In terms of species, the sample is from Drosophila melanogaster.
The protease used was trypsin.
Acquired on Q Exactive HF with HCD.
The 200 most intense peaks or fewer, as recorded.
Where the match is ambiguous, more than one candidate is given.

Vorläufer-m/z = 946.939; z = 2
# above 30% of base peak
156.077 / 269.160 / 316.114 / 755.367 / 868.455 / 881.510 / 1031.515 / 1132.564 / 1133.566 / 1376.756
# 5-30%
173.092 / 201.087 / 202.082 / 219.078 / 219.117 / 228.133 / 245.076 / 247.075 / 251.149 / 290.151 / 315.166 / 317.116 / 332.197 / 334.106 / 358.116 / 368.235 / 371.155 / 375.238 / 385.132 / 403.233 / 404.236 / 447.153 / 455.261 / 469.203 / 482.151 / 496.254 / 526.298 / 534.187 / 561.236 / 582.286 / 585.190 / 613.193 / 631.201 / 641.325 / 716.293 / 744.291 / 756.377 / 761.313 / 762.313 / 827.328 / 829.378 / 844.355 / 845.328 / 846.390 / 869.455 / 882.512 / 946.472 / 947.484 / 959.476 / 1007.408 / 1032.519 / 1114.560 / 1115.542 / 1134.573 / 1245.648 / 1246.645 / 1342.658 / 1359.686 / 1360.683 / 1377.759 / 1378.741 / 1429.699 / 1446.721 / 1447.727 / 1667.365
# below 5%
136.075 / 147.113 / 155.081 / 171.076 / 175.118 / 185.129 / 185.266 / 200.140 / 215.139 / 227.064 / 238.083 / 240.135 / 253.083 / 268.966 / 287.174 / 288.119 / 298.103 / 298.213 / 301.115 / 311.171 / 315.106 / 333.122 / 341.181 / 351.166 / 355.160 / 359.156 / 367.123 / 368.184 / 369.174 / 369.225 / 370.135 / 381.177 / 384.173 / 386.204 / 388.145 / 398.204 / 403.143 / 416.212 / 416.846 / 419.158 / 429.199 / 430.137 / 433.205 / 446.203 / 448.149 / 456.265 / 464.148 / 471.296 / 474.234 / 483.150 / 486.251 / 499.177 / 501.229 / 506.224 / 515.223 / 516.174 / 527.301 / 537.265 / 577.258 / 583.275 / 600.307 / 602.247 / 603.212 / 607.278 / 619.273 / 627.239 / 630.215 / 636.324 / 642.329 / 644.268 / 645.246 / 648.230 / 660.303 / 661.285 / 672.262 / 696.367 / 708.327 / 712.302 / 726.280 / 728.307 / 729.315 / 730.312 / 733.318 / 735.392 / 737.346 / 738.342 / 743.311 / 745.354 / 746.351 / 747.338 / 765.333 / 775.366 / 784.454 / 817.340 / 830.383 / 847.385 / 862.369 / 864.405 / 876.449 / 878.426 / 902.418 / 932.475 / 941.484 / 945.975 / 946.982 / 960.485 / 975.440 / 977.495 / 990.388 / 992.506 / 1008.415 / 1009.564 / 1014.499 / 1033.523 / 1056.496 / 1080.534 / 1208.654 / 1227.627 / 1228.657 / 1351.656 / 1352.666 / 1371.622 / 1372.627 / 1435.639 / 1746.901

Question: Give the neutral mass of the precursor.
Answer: Neutral mass: 1891.863 Da; formula: (m/z − 1.00728) × 2.

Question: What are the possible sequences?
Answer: AEDMSNLTYLNDASVLH (0.99)

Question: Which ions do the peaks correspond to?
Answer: 156.077: y1 | 269.160: y2 | 455.261: y4 | 526.298: y5 | 641.325: y6 | 755.367: y7 | 868.455: y8 | 1031.515: y9 | 1132.564: y10 | 1245.648: y11 | 1359.686: y12 | 1446.721: y13 | 201.087: b2 | 316.114: b3 | 447.153: b4 | 534.187: b5 | 648.230: b6 | 761.313: b7 | 251.149: y2-H2O | 1114.560: y10-H2O | 1115.542: y10-NH3 | 1227.627: y11-H2O | 1342.658: y12-NH3 | 1429.699: y13-NH3 | 902.418: y16-H2O++ | 298.103: b3-H2O | 516.174: b5-H2O | 630.215: b6-H2O | 631.201: b6-NH3 | 744.291: b7-NH3 | 844.355: b8-H2O | 845.328: b8-NH3 | 1007.408: b9-H2O | 173.092: a2 | 288.119: a3 | 419.158: a4 | 733.318: a7 | 200.140: int. NL-CO | 202.082: int. SN | 215.139: int. LT | 219.078: int. MS | 227.064: int. ED-H2O | 228.133: int. NL | 245.076: int. ED | 247.075: int. DM | 301.115: int. NDA | 315.166: int. SNL | 333.122: int. MSN | 334.106: int. DMS | 388.145: int. NDAS | 416.212: int. SNLT | 446.203: int. MSNL | 448.149: int. DMSN | 506.224: int. YLND | 136.075: imm(Y) | 317.116: b3 13C | 456.265: y4 13C | 527.301: y5 13C | 642.329: y6 13C | 756.377: y7 13C | 762.313: b7 13C | 869.455: y8 13C | 1008.415: b9-H2O 13C | 1032.519: y9 13C | 1033.523: y9 13C2 | 1133.566: y10 13C | 1134.573: y10 13C2 | 1246.645: y11 13C | 1360.683: y12 13C | 1447.727: y13 13C